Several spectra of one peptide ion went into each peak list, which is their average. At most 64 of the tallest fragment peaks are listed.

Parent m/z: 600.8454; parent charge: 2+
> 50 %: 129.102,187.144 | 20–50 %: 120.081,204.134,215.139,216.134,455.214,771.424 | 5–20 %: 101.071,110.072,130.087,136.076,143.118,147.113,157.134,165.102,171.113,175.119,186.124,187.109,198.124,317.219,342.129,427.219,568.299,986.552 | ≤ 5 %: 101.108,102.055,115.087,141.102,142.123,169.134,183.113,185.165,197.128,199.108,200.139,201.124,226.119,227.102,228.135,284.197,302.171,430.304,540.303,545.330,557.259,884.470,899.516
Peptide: TISKPEDLIGK (prob. 99%)
Modified residues: none | Elemental formula: C53H93N13O18 | Intensity explained: 80% | Source protein: Taurine-binding periplasmic protein (tauA, Q47537) | Position in protein: 113-123
Peak identities: {"101.108": "Imm-K", "102.055": "Imm-E", "129.102": "y1-H2O", "130.087": "y1-NH3", "143.118": "internal IG-CO", "147.113": "y1", "171.113": "internal IG", "183.113": "internal IS-H2O", "186.124": "y2-H2O", "187.109": "y2-NH3", "187.144": "a2", "197.128": "b2-H2O", "198.124": "internal SK-H2O", "199.108": "internal PE-CO", "201.124": "internal IS", "204.134": "y2", "215.139": "b2", "216.134": "internal SK", "227.102": "internal PE", "284.197": "internal LIG", "302.171": "b3", "317.219": "y3", "342.129": "internal PED", "430.304": "y4", "455.214": "internal PEDL", "545.330": "y5", "568.299": "internal PEDLI", "771.424": "y7", "884.470": "b8", "899.516": "y8", "986.552": "y9"}

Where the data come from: This one is from Escherichia coli. Fragmentation type: HCD.